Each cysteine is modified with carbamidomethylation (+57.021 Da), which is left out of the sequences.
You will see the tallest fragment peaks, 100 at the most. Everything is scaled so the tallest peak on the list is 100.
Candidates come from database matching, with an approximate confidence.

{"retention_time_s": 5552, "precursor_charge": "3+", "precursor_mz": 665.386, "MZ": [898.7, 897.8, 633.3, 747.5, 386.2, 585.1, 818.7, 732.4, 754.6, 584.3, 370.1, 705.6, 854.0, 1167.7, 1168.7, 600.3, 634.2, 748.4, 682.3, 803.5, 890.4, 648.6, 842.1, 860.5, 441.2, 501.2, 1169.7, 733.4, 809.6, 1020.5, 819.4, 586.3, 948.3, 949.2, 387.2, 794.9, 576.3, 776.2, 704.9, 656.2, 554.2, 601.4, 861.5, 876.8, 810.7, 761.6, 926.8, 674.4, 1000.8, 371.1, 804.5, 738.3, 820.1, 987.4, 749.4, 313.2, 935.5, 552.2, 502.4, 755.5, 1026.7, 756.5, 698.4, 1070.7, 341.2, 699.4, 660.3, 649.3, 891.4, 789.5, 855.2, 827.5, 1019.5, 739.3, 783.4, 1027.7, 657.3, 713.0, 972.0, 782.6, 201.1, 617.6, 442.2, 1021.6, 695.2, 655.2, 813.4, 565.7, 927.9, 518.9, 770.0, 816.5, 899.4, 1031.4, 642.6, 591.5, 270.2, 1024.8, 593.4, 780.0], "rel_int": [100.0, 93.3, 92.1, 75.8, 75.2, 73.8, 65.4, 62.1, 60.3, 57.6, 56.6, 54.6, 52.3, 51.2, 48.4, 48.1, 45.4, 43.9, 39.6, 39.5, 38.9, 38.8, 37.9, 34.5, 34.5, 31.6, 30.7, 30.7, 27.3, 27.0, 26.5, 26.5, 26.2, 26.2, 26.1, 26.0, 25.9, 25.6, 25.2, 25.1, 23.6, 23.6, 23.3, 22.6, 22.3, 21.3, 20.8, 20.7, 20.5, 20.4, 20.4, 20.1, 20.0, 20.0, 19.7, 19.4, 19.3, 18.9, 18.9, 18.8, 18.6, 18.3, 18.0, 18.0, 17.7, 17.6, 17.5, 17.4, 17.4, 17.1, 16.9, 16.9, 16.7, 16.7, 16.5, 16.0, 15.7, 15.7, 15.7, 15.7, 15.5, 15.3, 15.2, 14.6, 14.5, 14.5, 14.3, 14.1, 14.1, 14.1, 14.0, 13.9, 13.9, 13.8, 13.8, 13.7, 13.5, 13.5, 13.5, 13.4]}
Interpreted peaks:
b2	201.1
b3-H2O	270.2
b4-H2O	341.2
y3	386.2
y3 isotope	387.2
y4	501.2
y10^2+	584.3
y5	600.3
y5 isotope	601.4
y11^2+	648.6
y12^2+	704.9
y6 or b14^2+	747.5
y13^2+	754.6
y14^2+	818.7
b8	827.5
y7	860.5
y7 isotope	861.5
y16^2+	897.8
y17^2+	948.3
y10	1167.7
Likeliest peptide: VTSAQVIKPPLIFVDPNR, 0.99
Calculated mass: 1993.1360 Da; Matched intensity: 29%; Bonds covered: 11 of 17; Precursor neutral mass: 1993.136 Da; Specificity: one end was not made by the enzyme; Residues whose order the peaks leave open: S3-A4, P9-L11, I12-F13, P16-R18

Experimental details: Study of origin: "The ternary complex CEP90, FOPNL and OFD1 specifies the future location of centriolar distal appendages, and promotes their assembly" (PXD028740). Sample species: Homo sapiens. The digesting enzyme was trypsin. Spectra from Orbitrap Fusion, fragmentation method CID. Low-resolution MS/MS; allow 0.5 m/z on fragment masses.